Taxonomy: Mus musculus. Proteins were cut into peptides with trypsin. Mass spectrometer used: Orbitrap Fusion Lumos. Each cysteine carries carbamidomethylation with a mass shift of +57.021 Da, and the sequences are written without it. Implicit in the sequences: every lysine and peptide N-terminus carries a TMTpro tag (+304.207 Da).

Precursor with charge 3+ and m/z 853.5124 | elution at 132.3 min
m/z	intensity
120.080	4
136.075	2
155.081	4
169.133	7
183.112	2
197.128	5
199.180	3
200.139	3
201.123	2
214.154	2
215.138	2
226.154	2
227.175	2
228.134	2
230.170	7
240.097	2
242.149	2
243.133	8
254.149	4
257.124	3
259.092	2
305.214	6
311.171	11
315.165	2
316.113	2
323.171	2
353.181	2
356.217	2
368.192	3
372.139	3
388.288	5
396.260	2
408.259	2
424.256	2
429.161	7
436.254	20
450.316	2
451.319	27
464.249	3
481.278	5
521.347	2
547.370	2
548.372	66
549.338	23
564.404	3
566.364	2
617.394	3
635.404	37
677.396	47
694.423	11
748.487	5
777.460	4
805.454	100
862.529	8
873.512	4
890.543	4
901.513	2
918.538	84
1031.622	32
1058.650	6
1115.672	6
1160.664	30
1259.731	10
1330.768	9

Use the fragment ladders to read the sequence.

The precursor's neutral mass is 2557.515 Da, given m/z 853.5124 and charge 3+.

Series: y; read from: C-terminus; start: water plus a proton (19.018):
y1 451.319: +432.301 = K(+304.21)
y2 548.372: +97.053 = P
y3 635.404: +87.032 = S
y4 748.487: +113.083 = L/I
y5 862.529: +114.042 = N
y7 1058.650: +196.121 = a gap that fits P + V (order open)
y8 1115.672: +57.022 = G
Remainder from the last y ion to MH+: 1442.85 = an unassigned stretch

Stepping through the b ions from the N-terminus, beginning from a proton (1.007):
b1 436.254: +435.247 = M with the terminal +304.21
b2 549.338: +113.084 = L/I
b3 677.396: +128.058 = Q
b4 805.454: +128.058 = Q
b5 918.538: +113.084 = L/I
b6 1031.622: +113.084 = L/I
b7 1160.664: +129.042 = E
b8 1259.731: +99.067 = V
b9 1330.768: +71.037 = A

The complement of y 1115.672 lies 113.09 from b 1330.768: L/I

These steps get as far as MLQQLLEVALG<196.121>NLSPK, leaving the gaps open. Mass does not tell L from I, so L stands for either.

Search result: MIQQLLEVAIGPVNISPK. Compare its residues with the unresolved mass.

PV accounts for the 196.121 gap (calc. 196.121).
The whole peptide comes to 2557.516 Da, against 2557.515 measured.

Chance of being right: 0.99
Peak identities: b4 (805.45) | b5 (918.54) | y2 (548.37) | b3 (677.40) | y3 (635.40) | b6 (1031.62) | b7 (1160.66) | y1 (451.32) | b2 (549.34) | b1 (436.25) | internal PVN (311.17) | b8 (1259.73) | b9 (1330.77) | y5 (862.53) | internal LE (243.13) | internal PV-CO (169.13) | tag ion (305.21) | y7 (1058.65) | y8 (1115.67) | y4 (748.49) | internal PV (197.13) | a5 (890.54) | internal GP (155.08) | a4 (777.46) | internal GPV (254.15) | internal GPVN (368.19) | internal QQ (257.12) | internal NI-CO (200.14) | y3-H2O (617.39) | internal LL-CO (199.18) | internal NI (228.13) | internal IS (201.12) | a1 (408.26) | b5-NH3 (901.51) | a2 (521.35) | internal IQ (242.15) | internal LL (227.18) | internal LLE (356.22) | internal NIS (315.17) | internal IS-H2O (183.11) | internal LE-CO (215.14) | internal IQ-CO (214.15) | internal PVNI (424.26)